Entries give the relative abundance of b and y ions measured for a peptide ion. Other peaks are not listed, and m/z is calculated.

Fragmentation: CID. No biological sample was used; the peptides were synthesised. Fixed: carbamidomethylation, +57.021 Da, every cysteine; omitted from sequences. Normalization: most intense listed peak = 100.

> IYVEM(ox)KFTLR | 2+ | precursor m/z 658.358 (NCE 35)
277.155	32	b2
288.203	5	y2
332.711	1	y5^2+
376.223	13	b3
389.251	20	y3
406.228	10	y6^2+
464.236	1	b7^2+
470.750	5	y7^2+
505.266	10	b4
514.760	1	b8^2+
520.284	100	y8^2+
536.319	49	y4
571.302	2	b9^2+
601.816	69	y9^2+
652.301	2	b5
664.414	17	y5
780.396	9	b6
811.449	38	y6
927.464	10	b7
940.492	51	y7
1028.512	5	b8
1039.560	45	y8
1141.596	8	b9
1202.624	2	y9

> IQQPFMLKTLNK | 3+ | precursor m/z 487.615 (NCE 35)
147.113	2	y1
187.624	2	y3^2+
238.147	1	y4^2+
242.150	26	b2
261.156	7	y2
302.195	2	y5^2+
370.208	11	b3
374.240	10	y3
424.257	4	y7^2+
475.287	18	y4
493.778	1	b8^2+
497.791	2	y8^2+
546.318	40	y9^2+
603.382	8	y5
610.347	100	y10^2+
614.330	2	b5
657.866	7	b11^2+
674.376	29	y11^2+
716.466	3	y6
745.370	2	b6
847.507	2	y7
858.454	1	b7
994.575	1	y8

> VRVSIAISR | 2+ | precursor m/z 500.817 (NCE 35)
175.119	26	y1
256.177	23	b2
262.151	17	y2
278.184	1	b5^2+
280.182	1	y5^2+
313.703	3	b6^2+
355.245	4	b3
370.245	24	b7^2+
373.232	2	y7^2+
375.235	21	y3
446.272	29	y4
451.283	18	y8^2+
555.361	9	b5
559.356	16	y5
626.398	49	b6
646.388	61	y6
739.482	48	b7
745.457	100	y7
826.515	27	b8
901.558	1	y8

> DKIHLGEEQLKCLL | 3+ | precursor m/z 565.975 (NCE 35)
179.110	1	b3^2+
244.129	1	b2
245.186	2	y2
247.640	1	b4^2+
267.159	1	y4^2+
304.182	1	b5^2+
323.701	1	y5^2+
332.692	1	b6^2+
357.213	2	b3
397.214	4	b7^2+
405.217	3	y3
452.252	3	y7^2+
461.735	8	b8^2+
494.272	8	b4
516.773	10	y8^2+
525.764	8	b9^2+
533.312	11	y4
545.284	8	y9^2+
582.306	14	b10^2+
601.826	4	y10^2+
607.356	4	b5
646.354	20	b11^2+
646.396	20	y5
664.378	1	b6
670.356	5	y11^2+
726.369	23	b12^2+
726.898	23	y12^2+
774.454	11	y6
782.911	100	b13^2+
790.945	1	y13^2+
793.420	4	b7
903.497	2	y7
922.463	2	b8
1032.539	1	y8
1050.521	1	b9
1089.561	2	y9
1163.605	2	b10
1202.645	1	y10
1291.700	1	b11

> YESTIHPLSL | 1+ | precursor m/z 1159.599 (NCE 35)
380.145	1	b3
429.271	5	y4
481.193	1	b4
566.330	19	y5
594.277	3	b5
679.414	2	y6
731.336	100	b6
780.461	4	y7
828.389	7	b7
867.493	16	y8
941.473	27	b8
996.536	1	y9
1028.505	28	b9

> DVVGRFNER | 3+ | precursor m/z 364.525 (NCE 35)
152.584	1	y2^2+
175.119	2	y1
209.606	1	y3^2+
215.103	40	b2
264.150	1	b5^2+
283.140	1	y4^2+
304.162	1	y2
314.171	6	b3
337.685	1	b6^2+
371.193	1	b4
389.701	64	y6^2+
394.706	1	b7^2+
418.204	1	y3
439.236	100	y7^2+
459.227	1	b8^2+
488.770	1	y8^2+
527.294	1	b5
565.273	1	y4
674.362	1	b6
721.374	1	y5
778.395	1	y6
788.405	1	b7

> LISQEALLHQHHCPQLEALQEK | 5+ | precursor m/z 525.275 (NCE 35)
202.611	1	y3^2+
227.175	10	b2
259.153	4	y4^2+
276.155	3	y2
294.671	9	y5^2+
314.207	1	b3
359.193	2	y6^2+
404.214	15	y3
415.735	6	y7^2+
424.235	2	b11^3+
442.266	6	b4
451.559	1	y11^3+
479.764	1	y8^2+
497.245	5	y12^3+
517.298	25	y4
523.265	1	b13^3+
528.290	1	y9^2+
555.616	4	b14^3+
567.319	1	b10^2+
571.309	3	b5
585.618	1	y14^3+
588.335	81	y5
598.302	100	b15^3+
608.306	1	y10^2+
623.313	3	y15^3+
635.997	49	b16^3+
642.346	1	b6
661.007	8	y16^3+
676.835	2	y11^2+
679.011	72	b17^3+
684.686	3	y17^3+
702.690	54	b18^3+
704.378	2	b12^2+
717.378	16	y6
727.701	7	y18^3+
740.385	2	b19^3+
745.364	1	y12^2+
755.430	1	b7
770.387	1	y19^3+
783.071	1	b20^3+
784.394	4	b13^2+
799.397	1	y20^3+
809.394	1	y13^2+
830.462	2	y7
832.920	1	b14^2+
837.092	1	y21^3+
868.514	1	b8
896.949	2	b15^2+
934.465	1	y15^2+
953.491	1	b16^2+
1005.573	1	b9
1018.013	1	b17^2+
1053.531	1	b18^2+
1055.573	1	y9
1110.073	1	b19^2+
1133.631	1	b10

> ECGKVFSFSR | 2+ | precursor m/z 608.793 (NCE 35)
175.119	3	y1
262.151	6	y2
287.636	1	b5^2+
290.081	1	b2
322.164	1	y5^2+
347.102	4	b3
409.219	6	y3
435.745	4	y7^2+
475.197	2	b4
478.221	100	b8^2+
496.251	18	y4
544.271	35	y9^2+
574.265	12	b5
643.320	32	y5
721.334	3	b6
742.388	26	y6
808.366	2	b7
870.483	3	y7
927.505	13	y8
955.434	17	b8
1042.466	5	b9
1087.535	2	y9

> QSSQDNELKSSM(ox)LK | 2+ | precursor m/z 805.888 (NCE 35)
260.197	5	y2
303.130	3	b3
407.232	10	y3
411.741	7	y7^2+
431.188	10	b4
476.263	6	y8^2+
494.264	24	y4
533.284	36	y9^2+
546.215	19	b5
559.260	5	b10^2+
581.296	84	y5
590.798	10	y10^2+
660.258	9	b6
676.293	9	b12^2+
698.343	80	y12^2+
709.391	57	y6
732.835	37	b13^2+
741.859	55	y13^2+
789.301	54	b7
822.475	47	y7
902.385	11	b8
951.518	17	y8
1030.480	13	b9
1065.561	100	y9
1117.512	6	b10
1180.588	26	y10
1204.544	5	b11
1308.646	2	y11
1351.579	2	b12
1395.678	9	y12
1464.663	12	b13
1482.710	5	y13

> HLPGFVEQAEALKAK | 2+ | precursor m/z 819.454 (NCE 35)
251.150	16	b2
346.245	2	y3
348.203	1	b3
405.224	1	b4
429.756	1	y8^2+
459.329	3	y4
490.253	1	b9^2+
494.277	1	y9^2+
530.366	5	y5
552.293	2	b5
590.293	4	b11^2+
617.346	2	y11^2+
651.361	2	b6
659.409	4	y6
694.383	83	y13^2+
710.883	3	b13^2+
730.446	5	y7
746.401	14	b14^2+
750.925	17	y14^2+
780.404	8	b7
858.504	5	y8
908.462	2	b8
979.500	5	b9
987.547	6	y9
1086.615	4	y10
1108.542	3	b10
1179.579	3	b11
1233.684	1	y11
1290.705	3	y12
1292.663	6	b12
1387.758	100	y13
1420.758	2	b13
1491.795	2	b14
1500.842	1	y14